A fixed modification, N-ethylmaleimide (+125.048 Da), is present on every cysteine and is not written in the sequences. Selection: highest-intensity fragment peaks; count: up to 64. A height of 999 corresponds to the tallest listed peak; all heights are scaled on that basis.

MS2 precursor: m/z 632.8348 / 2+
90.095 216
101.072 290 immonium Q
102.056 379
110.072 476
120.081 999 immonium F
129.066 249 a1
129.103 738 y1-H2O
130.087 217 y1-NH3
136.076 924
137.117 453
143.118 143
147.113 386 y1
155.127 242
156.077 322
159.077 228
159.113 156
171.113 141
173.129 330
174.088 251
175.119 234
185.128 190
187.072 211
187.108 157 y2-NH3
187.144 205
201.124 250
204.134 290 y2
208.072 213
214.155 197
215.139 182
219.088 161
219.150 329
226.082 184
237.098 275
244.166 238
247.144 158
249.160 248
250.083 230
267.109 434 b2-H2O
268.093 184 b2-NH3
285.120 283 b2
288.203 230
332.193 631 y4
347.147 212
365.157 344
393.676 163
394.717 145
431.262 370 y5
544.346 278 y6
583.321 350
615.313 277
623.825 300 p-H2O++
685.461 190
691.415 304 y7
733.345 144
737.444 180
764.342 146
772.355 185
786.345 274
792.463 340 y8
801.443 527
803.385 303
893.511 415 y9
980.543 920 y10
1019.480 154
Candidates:
#1 [+42.0106]-NQSTTFIVGAGK 80%
#2 other 20%
Observed mass: 1263.655 Da

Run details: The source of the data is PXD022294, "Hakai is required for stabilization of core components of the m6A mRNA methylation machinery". Taxonomy: Drosophila melanogaster. The sample: strain: S2R+; material: cells; silac mix: Hakai knockdown (heavy) vs lacZ control knockdown (light), forward. Peptides were produced with trypsin as the protease. Fragmentation was carried out by HCD, with Q Exactive Plus as the instrument.